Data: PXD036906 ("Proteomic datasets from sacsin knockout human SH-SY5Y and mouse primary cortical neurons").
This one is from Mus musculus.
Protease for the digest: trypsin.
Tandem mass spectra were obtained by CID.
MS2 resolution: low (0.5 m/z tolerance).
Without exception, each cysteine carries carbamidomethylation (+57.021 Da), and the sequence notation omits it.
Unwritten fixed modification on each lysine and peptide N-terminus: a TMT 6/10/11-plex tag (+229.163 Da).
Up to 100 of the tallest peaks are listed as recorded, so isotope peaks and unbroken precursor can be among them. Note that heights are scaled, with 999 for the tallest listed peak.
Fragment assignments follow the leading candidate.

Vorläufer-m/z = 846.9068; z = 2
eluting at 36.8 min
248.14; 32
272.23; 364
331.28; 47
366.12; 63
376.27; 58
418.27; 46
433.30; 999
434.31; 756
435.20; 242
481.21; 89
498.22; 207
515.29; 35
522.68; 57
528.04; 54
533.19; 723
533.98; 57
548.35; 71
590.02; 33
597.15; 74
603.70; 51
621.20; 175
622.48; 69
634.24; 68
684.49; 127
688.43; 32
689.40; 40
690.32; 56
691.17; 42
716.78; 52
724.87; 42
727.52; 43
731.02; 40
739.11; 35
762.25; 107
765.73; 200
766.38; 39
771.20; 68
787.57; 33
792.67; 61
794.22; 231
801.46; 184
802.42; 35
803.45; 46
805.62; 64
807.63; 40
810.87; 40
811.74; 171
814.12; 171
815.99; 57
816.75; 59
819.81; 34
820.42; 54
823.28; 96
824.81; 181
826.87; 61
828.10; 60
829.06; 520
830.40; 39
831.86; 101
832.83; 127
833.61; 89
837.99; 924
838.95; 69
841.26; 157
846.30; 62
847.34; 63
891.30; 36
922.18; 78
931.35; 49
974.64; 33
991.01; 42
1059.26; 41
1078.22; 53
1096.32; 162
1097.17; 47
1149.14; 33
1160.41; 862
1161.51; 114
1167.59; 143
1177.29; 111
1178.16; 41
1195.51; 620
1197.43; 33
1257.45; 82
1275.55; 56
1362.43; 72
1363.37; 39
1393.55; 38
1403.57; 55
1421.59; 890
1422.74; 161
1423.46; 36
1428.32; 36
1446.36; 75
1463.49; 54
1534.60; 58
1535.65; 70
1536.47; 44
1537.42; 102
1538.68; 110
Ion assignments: y2 +PR at 272.23; y4 +PE at 498.22; y5 +V at 597.15; y6 +S at 684.49; y8 +CS at 931.35; y10 +TQ at 1160.41; y12 +SD at 1362.43; b1 +T at 331.28; b2 +S at 418.27; b3 +D at 533.19; b4 +T at 634.24; b5 +Q at 762.25; b8 +CSS at 1096.32; b9 +V at 1195.51; b11 +PE at 1421.59; y4-NH3 at 481.21; y11-H2O at 1257.45; b3-H2O at 515.29; b11-H2O at 1403.57; a9 at 1167.59; parent-H2O²⁺ at 837.99; b8 isotope at 1097.17; y10 isotope at 1161.51; y12 isotope at 1363.37; b11 isotope at 1422.74
Candidate peptides:
- TSDTQCSSVPEPR | secure, 99%
Mods: only the fixed ones; Elemental formula: C65[13C]4H114N19[15N]O27S; Monoisotopic mass: 1691.7988 Da; Precursor mass error: +0.2 ppm; Intensity explained: 45%; Bond coverage: 9 of 12; Species: Mus musculus